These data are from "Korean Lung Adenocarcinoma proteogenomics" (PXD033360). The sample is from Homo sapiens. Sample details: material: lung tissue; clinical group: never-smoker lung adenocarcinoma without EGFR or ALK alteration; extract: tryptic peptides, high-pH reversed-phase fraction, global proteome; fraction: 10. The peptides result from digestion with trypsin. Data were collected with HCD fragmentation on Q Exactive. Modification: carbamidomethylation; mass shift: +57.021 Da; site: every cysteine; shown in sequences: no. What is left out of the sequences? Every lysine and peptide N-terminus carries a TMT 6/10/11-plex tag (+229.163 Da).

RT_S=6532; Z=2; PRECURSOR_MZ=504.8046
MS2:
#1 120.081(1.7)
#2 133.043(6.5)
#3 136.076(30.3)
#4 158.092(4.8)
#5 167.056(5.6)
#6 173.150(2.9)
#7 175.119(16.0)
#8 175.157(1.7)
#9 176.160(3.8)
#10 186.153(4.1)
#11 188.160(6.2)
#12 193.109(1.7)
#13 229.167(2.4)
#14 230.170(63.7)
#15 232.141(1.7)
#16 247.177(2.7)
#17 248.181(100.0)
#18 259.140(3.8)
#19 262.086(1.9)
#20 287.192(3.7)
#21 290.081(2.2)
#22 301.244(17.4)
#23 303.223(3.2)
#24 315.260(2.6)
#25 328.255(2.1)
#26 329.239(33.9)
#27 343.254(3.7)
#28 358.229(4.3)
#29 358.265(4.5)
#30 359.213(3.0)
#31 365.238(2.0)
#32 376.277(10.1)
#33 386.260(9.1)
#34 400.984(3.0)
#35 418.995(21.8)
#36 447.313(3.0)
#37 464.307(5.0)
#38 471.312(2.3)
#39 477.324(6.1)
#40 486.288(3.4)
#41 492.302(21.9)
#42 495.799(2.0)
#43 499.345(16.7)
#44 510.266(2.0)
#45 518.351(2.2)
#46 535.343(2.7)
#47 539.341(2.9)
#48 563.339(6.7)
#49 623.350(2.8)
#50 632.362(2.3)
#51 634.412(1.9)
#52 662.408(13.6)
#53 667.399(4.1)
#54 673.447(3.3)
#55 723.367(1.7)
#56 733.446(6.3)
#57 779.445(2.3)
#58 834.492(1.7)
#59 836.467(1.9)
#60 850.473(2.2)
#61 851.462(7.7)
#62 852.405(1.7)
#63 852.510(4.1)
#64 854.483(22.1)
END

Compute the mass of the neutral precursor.
Take the m/z, subtract 1.00728, multiply what remains by 2, and you get 1007.595 Da.

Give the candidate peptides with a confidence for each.
GVLYATR
Conf.: high, 99%

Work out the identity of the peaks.
cleaved tag 230.170, imm. Y 136.076, b3 499.345, y1 175.119, b4 662.408, b2 386.260, b5 733.446, y1-NH3 158.092, a2 358.265, y2-NH3 259.140, b1 287.192, y5 623.350, precursor-H2O++ 495.799, y4 510.266, a4 634.412, b6 834.492

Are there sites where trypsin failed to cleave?
None were missed.

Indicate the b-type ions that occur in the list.
b1, b2, b3, b4, b5 and b6.

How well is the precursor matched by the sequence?
The m/z calculates to 504.8056, so the error is -2.0 ppm.